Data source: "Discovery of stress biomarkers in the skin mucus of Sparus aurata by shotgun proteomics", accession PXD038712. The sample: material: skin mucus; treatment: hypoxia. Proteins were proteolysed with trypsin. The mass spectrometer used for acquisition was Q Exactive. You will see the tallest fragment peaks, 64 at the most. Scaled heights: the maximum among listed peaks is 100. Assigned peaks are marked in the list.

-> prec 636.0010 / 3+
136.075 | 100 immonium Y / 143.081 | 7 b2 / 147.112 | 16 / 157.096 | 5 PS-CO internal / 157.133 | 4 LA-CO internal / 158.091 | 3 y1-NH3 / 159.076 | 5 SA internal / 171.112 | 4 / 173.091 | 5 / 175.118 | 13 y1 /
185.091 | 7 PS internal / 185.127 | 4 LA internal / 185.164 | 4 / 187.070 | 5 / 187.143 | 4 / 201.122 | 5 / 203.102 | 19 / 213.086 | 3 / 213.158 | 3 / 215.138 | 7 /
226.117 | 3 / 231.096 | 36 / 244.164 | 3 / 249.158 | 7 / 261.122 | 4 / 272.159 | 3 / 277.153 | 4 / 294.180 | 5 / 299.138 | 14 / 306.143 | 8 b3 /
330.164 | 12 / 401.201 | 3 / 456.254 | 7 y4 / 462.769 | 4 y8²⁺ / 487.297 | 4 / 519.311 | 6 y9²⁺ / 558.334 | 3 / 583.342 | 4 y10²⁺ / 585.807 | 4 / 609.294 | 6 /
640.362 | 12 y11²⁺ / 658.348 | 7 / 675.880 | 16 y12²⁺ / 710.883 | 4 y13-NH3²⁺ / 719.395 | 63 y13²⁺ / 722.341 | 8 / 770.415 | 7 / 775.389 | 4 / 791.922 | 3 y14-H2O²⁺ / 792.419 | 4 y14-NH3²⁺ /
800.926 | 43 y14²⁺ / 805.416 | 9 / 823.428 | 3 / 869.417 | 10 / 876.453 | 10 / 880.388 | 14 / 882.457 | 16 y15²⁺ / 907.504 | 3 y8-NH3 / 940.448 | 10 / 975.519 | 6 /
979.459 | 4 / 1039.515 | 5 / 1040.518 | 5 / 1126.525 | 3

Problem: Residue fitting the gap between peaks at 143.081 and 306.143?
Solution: With a residue mass of 163.063, tyrosine (Y) matches the gap of 163.062.

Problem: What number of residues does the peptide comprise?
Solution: It has 17 residues.

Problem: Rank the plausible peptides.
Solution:
1. AAYYSANQLAQLRPSPR (confident)

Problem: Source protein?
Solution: Polyadenylate-binding protein (pabpc1a, A0A671V875), residues 420 to 436.

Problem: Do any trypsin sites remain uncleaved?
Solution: None present.